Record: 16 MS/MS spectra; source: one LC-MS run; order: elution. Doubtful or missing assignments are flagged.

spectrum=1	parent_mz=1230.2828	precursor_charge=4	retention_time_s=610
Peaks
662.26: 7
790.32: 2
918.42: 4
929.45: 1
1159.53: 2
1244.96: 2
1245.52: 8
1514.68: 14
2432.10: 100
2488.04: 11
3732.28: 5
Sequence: not identified

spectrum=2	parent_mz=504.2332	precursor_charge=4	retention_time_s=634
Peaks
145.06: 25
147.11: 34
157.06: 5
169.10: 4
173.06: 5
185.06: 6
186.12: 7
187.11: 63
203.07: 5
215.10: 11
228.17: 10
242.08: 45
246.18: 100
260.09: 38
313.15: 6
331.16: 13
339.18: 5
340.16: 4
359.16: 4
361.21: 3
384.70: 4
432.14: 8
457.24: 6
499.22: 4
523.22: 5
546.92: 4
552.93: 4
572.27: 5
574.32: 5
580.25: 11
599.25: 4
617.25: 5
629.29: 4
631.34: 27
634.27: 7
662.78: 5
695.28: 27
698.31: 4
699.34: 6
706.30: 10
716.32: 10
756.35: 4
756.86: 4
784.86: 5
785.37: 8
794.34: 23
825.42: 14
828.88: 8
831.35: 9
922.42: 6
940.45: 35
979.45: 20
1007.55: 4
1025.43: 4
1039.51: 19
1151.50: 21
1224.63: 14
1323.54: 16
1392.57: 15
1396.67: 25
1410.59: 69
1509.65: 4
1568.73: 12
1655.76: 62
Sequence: unknown

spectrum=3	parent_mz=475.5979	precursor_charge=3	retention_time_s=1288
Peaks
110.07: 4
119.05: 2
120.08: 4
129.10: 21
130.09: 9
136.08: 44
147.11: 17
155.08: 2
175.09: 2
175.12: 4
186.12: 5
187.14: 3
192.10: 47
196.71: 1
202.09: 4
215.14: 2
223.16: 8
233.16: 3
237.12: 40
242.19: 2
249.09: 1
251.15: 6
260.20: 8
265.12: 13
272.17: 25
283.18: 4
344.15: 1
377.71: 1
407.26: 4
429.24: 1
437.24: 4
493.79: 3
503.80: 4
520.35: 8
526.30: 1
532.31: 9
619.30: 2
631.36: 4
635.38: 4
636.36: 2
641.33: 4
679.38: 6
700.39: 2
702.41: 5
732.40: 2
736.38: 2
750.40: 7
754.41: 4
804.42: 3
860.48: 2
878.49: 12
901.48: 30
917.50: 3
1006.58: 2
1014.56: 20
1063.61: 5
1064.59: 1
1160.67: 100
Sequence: unassigned

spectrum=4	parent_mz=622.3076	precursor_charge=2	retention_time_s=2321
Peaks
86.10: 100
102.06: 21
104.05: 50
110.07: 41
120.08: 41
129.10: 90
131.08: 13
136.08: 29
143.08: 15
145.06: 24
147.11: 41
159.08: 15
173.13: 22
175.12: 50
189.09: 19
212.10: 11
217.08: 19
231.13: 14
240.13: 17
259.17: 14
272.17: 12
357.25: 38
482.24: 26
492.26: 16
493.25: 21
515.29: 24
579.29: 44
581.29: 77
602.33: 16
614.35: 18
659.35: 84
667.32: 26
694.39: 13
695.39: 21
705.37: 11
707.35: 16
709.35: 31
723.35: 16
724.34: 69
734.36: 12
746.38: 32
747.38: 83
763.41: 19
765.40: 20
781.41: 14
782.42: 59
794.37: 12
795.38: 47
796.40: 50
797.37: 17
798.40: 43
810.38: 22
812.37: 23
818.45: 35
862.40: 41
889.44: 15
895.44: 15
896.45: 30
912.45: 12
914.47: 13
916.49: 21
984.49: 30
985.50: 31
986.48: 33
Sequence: unidentified
Seems to contain ions of: STGVHVLSMAASGSSGM(+15.99)LR, 3+, precursor 621.97. Ions: 175.12 (y1); 189.09 (b2); 482.24 (b5); 579.29 (y5); 694.39 (b7); 723.35 (y7); 810.38 (y8)

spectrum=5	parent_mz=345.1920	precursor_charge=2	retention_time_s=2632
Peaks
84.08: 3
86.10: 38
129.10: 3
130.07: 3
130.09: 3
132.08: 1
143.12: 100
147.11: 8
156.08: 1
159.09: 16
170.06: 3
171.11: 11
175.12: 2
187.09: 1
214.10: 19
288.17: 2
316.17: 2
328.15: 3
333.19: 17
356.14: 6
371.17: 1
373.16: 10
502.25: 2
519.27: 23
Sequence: unidentified

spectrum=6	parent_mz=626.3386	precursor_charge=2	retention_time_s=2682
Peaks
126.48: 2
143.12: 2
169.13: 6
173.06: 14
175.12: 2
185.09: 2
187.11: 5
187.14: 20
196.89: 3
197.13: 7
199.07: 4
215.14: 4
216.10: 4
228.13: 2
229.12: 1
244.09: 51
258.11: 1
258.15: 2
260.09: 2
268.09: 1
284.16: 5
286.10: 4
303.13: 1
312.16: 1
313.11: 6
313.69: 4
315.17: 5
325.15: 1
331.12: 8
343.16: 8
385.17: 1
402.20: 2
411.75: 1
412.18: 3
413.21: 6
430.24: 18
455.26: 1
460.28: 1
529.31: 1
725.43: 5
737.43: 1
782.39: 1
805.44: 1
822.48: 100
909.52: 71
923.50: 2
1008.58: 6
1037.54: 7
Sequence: none found

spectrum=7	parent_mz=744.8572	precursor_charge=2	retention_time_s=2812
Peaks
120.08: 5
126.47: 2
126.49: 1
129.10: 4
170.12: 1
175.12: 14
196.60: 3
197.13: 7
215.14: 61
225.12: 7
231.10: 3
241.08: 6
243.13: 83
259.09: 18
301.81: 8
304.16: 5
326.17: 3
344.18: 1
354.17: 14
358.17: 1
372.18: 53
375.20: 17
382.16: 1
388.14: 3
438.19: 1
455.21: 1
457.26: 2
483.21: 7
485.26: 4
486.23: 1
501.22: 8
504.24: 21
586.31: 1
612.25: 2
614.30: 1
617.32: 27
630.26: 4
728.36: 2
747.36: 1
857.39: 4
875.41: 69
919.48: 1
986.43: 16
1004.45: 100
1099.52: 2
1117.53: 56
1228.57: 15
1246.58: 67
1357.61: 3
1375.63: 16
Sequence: LEEDVGVDDWVGR
ID confidence: doubtful
Identified fragments: 175.12 (y1); 1117.53 (y10); 1246.58 (y11); 1375.63 (y12); 243.13 (b2); 372.18 (b3); 857.39 (b8); 614.30 (y5-H2O); 1099.52 (y10-H2O); 1228.57 (y11-H2O); 1357.61 (y12-H2O); 225.12 (b2-H2O); 354.17 (b3-H2O); 215.14 (a2); 344.18 (a3); 231.10 (internal EE-CO); 241.08 (internal EE-H2O); 259.09 (internal EE)

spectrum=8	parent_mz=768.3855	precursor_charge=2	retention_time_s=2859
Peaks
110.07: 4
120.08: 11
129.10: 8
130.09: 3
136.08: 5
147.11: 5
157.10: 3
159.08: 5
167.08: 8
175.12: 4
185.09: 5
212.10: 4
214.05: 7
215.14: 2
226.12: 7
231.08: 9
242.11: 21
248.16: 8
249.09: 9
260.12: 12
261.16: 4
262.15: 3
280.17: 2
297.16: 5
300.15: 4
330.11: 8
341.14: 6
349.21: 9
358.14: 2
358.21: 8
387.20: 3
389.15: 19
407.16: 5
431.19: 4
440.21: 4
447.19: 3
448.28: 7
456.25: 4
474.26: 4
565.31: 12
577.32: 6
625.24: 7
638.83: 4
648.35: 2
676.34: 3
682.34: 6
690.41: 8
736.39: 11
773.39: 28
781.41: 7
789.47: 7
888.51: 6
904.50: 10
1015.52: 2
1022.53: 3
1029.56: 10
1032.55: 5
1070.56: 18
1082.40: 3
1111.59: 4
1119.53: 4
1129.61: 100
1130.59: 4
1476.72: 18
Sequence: not identified

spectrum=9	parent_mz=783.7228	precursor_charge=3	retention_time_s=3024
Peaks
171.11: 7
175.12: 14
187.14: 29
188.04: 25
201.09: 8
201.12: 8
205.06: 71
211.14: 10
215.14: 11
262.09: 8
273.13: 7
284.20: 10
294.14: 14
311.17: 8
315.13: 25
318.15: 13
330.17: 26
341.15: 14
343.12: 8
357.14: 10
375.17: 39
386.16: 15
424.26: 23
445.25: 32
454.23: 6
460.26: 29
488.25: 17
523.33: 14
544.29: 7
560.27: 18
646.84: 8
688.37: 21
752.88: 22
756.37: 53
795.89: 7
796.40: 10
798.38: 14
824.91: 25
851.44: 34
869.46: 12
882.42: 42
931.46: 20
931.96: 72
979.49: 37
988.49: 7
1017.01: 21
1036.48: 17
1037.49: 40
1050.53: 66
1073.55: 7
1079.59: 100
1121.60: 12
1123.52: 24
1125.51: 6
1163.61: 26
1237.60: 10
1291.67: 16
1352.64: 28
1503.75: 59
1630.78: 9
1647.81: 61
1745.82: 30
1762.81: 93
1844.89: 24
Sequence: unknown

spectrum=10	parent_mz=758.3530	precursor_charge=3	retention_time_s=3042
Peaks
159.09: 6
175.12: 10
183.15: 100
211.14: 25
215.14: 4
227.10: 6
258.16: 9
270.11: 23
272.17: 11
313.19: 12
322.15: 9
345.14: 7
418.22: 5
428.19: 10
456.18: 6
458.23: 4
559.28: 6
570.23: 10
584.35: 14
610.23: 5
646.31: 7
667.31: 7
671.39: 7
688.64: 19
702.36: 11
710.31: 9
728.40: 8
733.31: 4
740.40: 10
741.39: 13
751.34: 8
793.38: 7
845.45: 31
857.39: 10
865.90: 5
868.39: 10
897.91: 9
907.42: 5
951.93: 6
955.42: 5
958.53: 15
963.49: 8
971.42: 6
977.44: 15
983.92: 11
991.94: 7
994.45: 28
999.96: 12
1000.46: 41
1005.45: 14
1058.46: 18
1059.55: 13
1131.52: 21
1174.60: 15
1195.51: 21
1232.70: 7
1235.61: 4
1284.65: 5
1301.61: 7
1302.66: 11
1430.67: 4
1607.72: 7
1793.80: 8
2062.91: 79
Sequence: none found

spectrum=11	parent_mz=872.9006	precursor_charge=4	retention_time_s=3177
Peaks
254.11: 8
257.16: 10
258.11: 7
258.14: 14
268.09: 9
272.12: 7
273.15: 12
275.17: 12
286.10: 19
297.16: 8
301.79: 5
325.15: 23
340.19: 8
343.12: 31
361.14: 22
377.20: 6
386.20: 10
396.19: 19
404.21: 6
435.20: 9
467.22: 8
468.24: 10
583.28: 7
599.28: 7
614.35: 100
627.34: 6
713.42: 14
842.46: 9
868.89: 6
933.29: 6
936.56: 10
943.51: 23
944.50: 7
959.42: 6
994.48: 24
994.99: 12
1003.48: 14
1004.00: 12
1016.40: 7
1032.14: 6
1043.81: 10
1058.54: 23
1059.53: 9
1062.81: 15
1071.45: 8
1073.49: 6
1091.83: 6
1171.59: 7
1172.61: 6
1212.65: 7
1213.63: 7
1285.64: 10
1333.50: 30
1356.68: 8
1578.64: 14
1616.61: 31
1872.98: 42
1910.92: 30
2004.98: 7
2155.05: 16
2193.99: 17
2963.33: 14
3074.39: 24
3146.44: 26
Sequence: none found

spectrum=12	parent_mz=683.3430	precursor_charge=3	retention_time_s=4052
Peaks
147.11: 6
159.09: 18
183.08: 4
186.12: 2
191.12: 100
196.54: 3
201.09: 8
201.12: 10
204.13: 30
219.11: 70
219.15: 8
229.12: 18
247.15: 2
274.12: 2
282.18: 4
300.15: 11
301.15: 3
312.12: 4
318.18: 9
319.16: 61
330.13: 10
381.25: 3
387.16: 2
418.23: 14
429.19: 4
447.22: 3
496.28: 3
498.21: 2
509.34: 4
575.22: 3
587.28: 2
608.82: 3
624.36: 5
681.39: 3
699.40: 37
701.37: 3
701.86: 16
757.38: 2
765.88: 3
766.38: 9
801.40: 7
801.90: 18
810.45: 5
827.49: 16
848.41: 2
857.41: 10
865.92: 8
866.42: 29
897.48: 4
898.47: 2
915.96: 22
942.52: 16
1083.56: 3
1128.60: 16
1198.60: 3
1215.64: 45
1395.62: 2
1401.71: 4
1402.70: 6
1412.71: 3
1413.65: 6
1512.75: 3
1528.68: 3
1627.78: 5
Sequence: no confident match

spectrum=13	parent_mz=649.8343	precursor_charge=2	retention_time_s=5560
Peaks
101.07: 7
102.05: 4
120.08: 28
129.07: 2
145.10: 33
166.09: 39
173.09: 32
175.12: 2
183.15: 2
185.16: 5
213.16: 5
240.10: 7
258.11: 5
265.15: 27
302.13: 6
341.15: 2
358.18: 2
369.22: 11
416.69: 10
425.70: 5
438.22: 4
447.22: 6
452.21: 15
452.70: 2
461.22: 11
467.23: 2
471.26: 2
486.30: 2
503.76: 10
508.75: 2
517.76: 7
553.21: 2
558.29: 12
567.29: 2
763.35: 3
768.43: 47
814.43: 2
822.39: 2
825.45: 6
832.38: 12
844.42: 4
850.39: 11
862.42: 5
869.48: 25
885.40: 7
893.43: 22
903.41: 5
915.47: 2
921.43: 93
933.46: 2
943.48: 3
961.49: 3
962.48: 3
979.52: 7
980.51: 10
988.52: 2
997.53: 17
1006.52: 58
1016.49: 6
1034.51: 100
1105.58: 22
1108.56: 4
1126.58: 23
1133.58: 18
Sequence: unknown

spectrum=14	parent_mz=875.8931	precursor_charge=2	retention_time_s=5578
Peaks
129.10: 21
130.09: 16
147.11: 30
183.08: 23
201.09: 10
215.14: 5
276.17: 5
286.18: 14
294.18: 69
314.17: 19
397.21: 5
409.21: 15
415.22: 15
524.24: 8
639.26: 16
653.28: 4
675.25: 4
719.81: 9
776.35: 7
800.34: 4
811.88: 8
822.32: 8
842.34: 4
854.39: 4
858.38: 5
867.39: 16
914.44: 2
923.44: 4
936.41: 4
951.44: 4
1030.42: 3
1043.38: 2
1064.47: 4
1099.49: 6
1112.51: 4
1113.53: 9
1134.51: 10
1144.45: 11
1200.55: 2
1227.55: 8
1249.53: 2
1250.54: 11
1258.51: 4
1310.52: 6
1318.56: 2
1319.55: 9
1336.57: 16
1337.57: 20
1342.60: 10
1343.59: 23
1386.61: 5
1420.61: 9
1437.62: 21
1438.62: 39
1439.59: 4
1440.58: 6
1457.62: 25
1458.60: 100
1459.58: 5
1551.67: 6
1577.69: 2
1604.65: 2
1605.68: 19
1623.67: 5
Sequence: unidentified

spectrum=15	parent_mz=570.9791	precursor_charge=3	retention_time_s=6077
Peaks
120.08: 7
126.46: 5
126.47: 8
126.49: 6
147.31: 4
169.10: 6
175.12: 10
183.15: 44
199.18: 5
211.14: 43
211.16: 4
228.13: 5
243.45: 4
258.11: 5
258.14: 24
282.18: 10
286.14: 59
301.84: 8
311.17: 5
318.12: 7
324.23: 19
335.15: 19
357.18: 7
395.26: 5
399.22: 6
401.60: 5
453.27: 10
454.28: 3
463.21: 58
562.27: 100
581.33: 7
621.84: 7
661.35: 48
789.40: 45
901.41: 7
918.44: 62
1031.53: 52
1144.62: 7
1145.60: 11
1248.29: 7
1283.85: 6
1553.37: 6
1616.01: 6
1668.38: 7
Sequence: not identified

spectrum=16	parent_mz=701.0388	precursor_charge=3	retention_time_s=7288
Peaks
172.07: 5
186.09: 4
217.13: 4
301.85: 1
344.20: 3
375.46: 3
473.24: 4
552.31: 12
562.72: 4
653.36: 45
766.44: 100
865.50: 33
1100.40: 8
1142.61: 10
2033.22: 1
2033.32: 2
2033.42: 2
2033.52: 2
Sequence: GNPFVETTLNYVLTYITR
ID confidence: fairly confident
Error: +2.6 ppm
Intensity explained: 87%
Protein match: Phosphomevalonate kinase (SMACR_03756, A0A8S8ZFP9)
Protein positions: 93-110
Identified fragments: 552.31 (y4); 653.36 (y5); 766.44 (y6); 865.50 (y7); 1142.61 (y9); 172.07 (b2); 344.20 (internal PFV); 473.24 (internal PFVE)

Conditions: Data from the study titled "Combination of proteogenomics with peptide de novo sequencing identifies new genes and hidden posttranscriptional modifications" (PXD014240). Species sampled: Sordaria macrospora. Sample details: strain: R19027 (wild type); genotype: wild type; genome: PRJNA391581; material: mycelium; time: 7 days; medium: BMM liquid medium; method: trypsin digestion, pH 8. Digestion enzyme: trypsin.